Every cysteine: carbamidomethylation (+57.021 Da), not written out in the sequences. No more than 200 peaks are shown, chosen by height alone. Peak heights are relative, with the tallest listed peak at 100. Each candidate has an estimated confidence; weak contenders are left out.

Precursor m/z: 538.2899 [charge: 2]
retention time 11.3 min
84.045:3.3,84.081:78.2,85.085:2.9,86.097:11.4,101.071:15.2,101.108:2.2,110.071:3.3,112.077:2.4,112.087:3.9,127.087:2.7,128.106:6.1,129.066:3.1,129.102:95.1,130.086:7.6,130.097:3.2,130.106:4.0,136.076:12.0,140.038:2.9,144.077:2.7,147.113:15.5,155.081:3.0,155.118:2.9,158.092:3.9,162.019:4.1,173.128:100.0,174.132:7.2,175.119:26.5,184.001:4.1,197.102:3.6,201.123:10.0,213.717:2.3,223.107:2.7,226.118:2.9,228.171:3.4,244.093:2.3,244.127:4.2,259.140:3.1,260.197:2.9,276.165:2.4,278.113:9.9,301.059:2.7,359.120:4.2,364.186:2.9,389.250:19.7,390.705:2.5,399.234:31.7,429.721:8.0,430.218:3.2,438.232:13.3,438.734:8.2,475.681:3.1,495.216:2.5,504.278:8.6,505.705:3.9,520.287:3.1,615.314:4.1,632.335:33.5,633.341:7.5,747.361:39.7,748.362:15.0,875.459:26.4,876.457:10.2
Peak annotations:
a(2): 173.128
imm. K-NH3: 84.081
y(6): 747.361
y(5): 632.335
y(1): 175.119
y(7): 875.459
y(3): 389.250
imm. Q: 101.071
y(6) iso1: 748.362
y(7)(2+): 438.232
imm. L/I: 86.097
y(7) iso1: 876.457
b(2): 201.123
y(4): 504.278
y(7)(2+) iso1: 438.734
y(7)-NH3(2+): 429.721
y(5) iso1: 633.341
a(2) iso1: 174.132
y(4)-NH3(2+): 244.127
int. DQD: 359.120
y(5)-NH3: 615.314
y(1)-NH3: 158.092
imm. R-NH3: 112.087
int. VK: 228.171
imm. Q-NH3: 84.045
y(7)-NH3(2+) iso1: 430.218
y(2)-NH3: 259.140
imm. K-NH3 iso1: 85.085
y(2): 276.165
int. DQ: 244.093
imm. K: 101.108
ID: TVKDQDITR
Confidence in the match: 0.99
Could also be: none
Elemental formula: C44H78N14O17 | Calculated mass: 1074.5669 Da | Precursor mass error: -1.6 ppm | Explained intensity: 66% | Bond coverage: 7 of 8 | Precursor neutral mass: 1074.565 Da

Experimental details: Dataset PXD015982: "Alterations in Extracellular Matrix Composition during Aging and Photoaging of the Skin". Species: Homo sapiens. Cryo-milled skin was extracted step-wise into a cellular fraction (NaCl/CHAPS), a soluble ECM fraction (chaotrope) and an insoluble ECM fraction (CNBr digest). Each fraction was digested by FASP with trypsin and analysed by nanoLC C18 120-min gradient on an LTQ Orbitrap Velos with top-20 CID. Conditions of this sample: material: skin, inner arm (sun-protected). The digesting enzyme was trypsin. The measurements were made on LTQ Orbitrap Velos.